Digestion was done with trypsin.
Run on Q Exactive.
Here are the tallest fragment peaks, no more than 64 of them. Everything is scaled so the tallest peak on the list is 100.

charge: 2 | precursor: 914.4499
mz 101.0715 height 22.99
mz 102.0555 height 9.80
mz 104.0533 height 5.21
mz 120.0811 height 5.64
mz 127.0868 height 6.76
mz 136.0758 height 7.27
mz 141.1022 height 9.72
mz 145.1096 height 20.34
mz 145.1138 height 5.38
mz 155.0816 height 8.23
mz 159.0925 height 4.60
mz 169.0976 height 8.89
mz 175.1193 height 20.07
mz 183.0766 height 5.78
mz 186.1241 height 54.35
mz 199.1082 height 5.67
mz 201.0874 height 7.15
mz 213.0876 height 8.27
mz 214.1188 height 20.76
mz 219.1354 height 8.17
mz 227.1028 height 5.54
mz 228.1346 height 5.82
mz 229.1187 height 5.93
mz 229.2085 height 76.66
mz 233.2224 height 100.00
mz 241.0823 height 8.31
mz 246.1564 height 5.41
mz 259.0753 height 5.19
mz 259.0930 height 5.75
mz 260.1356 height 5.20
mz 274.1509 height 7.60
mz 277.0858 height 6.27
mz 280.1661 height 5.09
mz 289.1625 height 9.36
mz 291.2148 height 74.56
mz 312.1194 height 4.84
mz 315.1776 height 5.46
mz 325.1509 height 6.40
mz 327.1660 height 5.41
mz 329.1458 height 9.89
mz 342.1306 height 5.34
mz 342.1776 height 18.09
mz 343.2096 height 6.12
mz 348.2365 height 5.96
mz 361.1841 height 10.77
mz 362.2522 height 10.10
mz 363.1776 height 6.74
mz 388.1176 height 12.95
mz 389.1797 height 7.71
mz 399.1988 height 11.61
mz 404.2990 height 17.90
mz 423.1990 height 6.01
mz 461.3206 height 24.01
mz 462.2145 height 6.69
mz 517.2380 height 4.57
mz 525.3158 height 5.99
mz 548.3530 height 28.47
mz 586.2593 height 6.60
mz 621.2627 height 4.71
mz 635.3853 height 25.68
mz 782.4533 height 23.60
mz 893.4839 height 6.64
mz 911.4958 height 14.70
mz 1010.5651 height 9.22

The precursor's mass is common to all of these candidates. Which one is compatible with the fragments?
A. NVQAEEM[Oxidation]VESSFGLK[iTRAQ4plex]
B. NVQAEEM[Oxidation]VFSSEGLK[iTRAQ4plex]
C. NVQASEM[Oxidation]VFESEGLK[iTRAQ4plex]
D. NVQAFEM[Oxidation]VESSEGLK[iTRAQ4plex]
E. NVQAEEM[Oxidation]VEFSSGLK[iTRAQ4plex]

E fits best.

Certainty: 0.99
Ions assigned:
291.2148	y1
404.2990	y2
461.3206	y3
548.3530	y4
635.3853	y5
782.4533	y6
911.4958	y7
1010.5651	y8
214.1188	b2
342.1776	b3
893.4839	y7-H2O
325.1509	b3-NH3
186.1241	a2
329.1458	int. QAE
101.0715	Imm-Q
102.0555	Imm-E
104.0533	Imm-M
120.0811	Imm-F
145.1096	cleaved tag